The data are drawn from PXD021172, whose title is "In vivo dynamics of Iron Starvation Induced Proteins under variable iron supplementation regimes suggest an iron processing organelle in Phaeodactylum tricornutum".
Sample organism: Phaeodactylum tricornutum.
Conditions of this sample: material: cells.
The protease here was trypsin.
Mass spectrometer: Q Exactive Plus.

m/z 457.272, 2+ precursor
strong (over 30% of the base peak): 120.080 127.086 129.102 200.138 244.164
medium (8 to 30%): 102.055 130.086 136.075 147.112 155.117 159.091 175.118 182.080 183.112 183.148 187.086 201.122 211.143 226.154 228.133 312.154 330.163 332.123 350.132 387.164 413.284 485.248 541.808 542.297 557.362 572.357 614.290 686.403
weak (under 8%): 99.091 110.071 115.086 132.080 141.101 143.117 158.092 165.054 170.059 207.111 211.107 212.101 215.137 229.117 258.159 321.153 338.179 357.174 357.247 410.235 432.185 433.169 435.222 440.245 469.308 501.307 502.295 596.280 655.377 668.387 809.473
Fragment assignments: 147.112: y1; 244.164: y2; 357.247: y3; 557.362: y5; 686.403: y6; 228.133: b2; 357.174: b3; 129.102: y1-H2O; 130.086: y1-NH3; 226.154: y2-H2O; 668.387: y6-H2O; 211.107: b2-NH3; 200.138: a2; 312.154: internal-LES-H2O; 330.163: internal-LES; 102.055: immonium E
Peptide: NLESLIPK
Chance of being right: 99%
Next best: none found
Modifications: none
Molecular formula: C41H72N10O13
Theoretical neutral mass: 912.5280 Da
Explained intensity: 41%
Bonds covered: 5 of 7
From protein: Protein translocase subunit SecA (secA, A0T0G5)
Species: Phaeodactylum tricornutum
Order taken from the database: N1-L2, S4-L5